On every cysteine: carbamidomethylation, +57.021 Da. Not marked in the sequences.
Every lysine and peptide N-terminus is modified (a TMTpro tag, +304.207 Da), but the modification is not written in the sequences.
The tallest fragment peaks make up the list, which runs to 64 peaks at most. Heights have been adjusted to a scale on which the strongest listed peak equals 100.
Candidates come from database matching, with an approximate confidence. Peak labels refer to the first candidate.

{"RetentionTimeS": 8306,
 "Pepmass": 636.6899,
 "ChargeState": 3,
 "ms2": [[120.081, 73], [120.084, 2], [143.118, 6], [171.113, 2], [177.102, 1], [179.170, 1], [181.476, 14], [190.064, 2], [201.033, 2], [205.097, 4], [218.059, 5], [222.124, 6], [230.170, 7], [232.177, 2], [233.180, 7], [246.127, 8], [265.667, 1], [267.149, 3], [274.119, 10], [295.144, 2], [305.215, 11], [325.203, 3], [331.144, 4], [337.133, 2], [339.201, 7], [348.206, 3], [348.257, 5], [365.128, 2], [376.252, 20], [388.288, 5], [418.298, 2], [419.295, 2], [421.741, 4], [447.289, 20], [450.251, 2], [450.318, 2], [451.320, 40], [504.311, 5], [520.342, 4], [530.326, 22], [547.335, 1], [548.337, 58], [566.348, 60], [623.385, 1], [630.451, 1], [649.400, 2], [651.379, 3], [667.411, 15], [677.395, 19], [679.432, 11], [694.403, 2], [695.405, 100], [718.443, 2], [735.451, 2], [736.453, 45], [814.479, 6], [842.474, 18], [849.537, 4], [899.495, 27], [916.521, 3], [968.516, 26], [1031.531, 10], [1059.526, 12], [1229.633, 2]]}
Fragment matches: [(120.081, "imm(F)"), (143.118, "int(IG-CO)"), (171.113, "int(IG)"), (177.102, "int(FG-CO)"), (190.064, "int(GC-CO)"), (205.097, "int(FG)"), (218.059, "int(GC)"), (267.149, "int(FF-CO)"), (295.144, "int(FF)"), (305.215, "cleaved tag"), (331.144, "int(GCI)"), (348.257, "a1"), (365.128, "int(FGC)"), (376.252, "b1"), (419.295, "a2"), (447.289, "b2"), (451.320, "y1"), (520.342, "a3"), (530.326, "b3-H2O"), (548.337, "b3"), (566.348, "y2"), (667.411, "a4"), (677.395, "b4-H2O"), (679.432, "y3"), (695.405, "b4"), (718.443, "y4-H2O"), (736.453, "y4"), (814.479, "a5"), (842.474, "b5"), (849.537, "y5"), (899.495, "b6"), (1031.531, "a7"), (1059.526, "b7"), (1229.633, "b9")]
Leading candidate: AATFFGCIGIDK (firm)
Calculated monoisotopic mass: 1907.0472 Da; Bond coverage: 11 of 11; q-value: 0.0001

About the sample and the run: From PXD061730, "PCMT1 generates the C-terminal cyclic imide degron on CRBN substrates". Organisms in this study: Homo sapiens and Mus musculus. Sample details: run type: fraction series; material: hippocampus; tmt channels: wild type and Crbn knockout mice (4 each); fraction: 7. Digest: trypsin. Instrument: Orbitrap Eclipse (fragmentation by HCD).